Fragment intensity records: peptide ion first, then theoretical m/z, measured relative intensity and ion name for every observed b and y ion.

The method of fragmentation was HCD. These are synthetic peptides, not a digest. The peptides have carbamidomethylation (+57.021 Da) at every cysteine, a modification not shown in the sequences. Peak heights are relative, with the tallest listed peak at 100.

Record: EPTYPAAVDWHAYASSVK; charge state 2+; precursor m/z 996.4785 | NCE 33
<peaks>
1501.743=100 y14
751.375=66 y14++
1048.521=45 y9
1163.548=37 y10
862.442=33 y8
725.383=33 y7
1262.616=26 y11
1333.654=26 y12
654.346=22 y6
328.150=20 b3
491.214=16 b4
1404.691=15 y13
420.245=14 y4
491.282=14 y5
832.907=13 y15++
667.330=11 y12++
147.113=10 y1
333.213=8 y3
246.181=8 y2
227.103=8 b2
1338.611=6 b12
582.278=2 y10++
</peaks>

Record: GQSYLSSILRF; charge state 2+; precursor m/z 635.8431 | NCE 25
<peaks>
635.388=100 y5
166.086=41 y1
722.420=41 y6
1085.599=38 y9
835.504=20 y7
186.087=16 b2
998.567=12 y8
553.304=8 b10++
273.119=7 b3
322.187=7 y2
1105.600=6 b10
435.271=3 y3
</peaks>

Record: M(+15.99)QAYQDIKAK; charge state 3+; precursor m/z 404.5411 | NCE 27
<peaks>
230.168=100 y4++
574.356=63 y5
346.245=58 y3
433.243=57 y7++
468.761=45 y8++
347.138=39 b3
218.150=32 y2
276.101=32 b2
702.414=31 y6
459.329=29 y4
510.202=17 b4
147.113=12 y1
351.711=11 y6++
287.682=10 y5++
753.287=8 b6
865.478=6 y7
532.790=4 y9++
638.260=3 b5
173.626=2 y3++
</peaks>

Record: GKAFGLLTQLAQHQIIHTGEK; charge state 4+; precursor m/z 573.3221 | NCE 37
<peaks>
434.225=100 y4
571.283=96 y5
147.113=94 y1
687.878=91 y12++
631.336=91 y11++
186.124=85 b2
531.788=81 y9++
684.367=69 y6
687.419=65 b7
802.431=65 y14++
925.510=58 y8
797.452=54 y7
333.177=52 y3
1062.569=50 y9
257.161=27 b3
461.251=25 b5
1190.628=24 y10
404.229=21 b4
916.525=20 b9
751.907=19 y13++
788.466=18 b8
595.817=17 y10++
</peaks>

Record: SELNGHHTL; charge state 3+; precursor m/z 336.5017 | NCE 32
<peaks>
370.208=100 y3
132.102=86 y1
217.082=58 b2
678.332=49 y6
233.150=36 y2
507.267=22 y4
564.289=20 y5
339.670=18 y6++
282.648=13 y5++
254.137=10 y4++
</peaks>

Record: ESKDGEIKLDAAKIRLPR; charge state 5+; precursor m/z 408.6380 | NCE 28
<peaks>
308.875=100 y8+++
427.610=80 y11+++
576.864=80 y10++
391.772=74 y6++
520.322=69 y9++
427.290=56 y7++
462.809=42 y8++
327.724=35 y5++
465.305=32 y12+++
384.912=27 y10+++
565.669=25 y15+++
175.119=20 y1
527.326=18 y14+++
385.256=18 y3
217.082=16 b2
285.196=15 y7+++
640.912=12 y11++
272.172=8 y2
508.319=6 y13+++
646.268=3 b6
261.517=3 y6+++
347.217=3 y9+++
</peaks>